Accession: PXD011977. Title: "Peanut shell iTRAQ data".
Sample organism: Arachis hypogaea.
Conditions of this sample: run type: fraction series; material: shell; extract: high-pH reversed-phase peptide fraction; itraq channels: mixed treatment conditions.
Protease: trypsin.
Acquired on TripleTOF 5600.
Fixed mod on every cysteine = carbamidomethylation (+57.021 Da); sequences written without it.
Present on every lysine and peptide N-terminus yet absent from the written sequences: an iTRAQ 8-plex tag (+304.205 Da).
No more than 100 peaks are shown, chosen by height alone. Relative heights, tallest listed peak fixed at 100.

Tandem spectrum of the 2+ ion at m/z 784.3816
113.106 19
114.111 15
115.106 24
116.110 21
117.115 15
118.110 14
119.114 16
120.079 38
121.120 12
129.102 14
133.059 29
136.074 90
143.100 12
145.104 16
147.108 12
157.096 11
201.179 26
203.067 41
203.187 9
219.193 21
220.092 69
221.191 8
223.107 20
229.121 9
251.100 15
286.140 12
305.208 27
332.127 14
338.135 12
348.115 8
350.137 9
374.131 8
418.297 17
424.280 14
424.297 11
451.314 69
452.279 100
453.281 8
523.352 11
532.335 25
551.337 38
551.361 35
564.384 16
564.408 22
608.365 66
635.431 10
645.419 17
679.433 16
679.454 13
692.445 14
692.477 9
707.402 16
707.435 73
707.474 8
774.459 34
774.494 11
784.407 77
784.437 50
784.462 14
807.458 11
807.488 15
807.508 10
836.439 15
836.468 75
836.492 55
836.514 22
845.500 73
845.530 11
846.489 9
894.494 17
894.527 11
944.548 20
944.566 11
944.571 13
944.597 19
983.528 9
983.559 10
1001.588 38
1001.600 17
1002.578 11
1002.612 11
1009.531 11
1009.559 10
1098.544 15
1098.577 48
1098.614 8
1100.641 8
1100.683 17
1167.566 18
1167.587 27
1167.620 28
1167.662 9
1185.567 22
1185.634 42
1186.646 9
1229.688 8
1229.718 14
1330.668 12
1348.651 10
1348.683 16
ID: FVGVEFDSYSN (very strong, 99%)
Calculated mass: 1566.7509 Da | Bond coverage: 9 of 10 | Order not shown by the fragments: S8-Y9
Fragment matches:
m/z 452.279: b1
m/z 136.074: immonium Y
m/z 707.435: b4
m/z 220.092: y2
m/z 608.365: b3
m/z 836.492: b5
m/z 1098.577: b7
m/z 203.067: y2-NH3
m/z 551.337: b2
m/z 133.059: y1
m/z 1167.587: b8-H2O
m/z 115.106: tag reporter
m/z 116.110: tag reporter
m/z 113.106: tag reporter
m/z 1348.683: b9
m/z 119.114: tag reporter
m/z 117.115: tag reporter
m/z 114.111: tag reporter
m/z 118.110: tag reporter
m/z 424.280: a1
m/z 338.135: internal SYS
m/z 121.120: tag reporter
m/z 286.140: internal GVE
m/z 1330.668: b9-H2O
m/z 523.352: a2
m/z 983.559: b6
m/z 453.281: b1 13C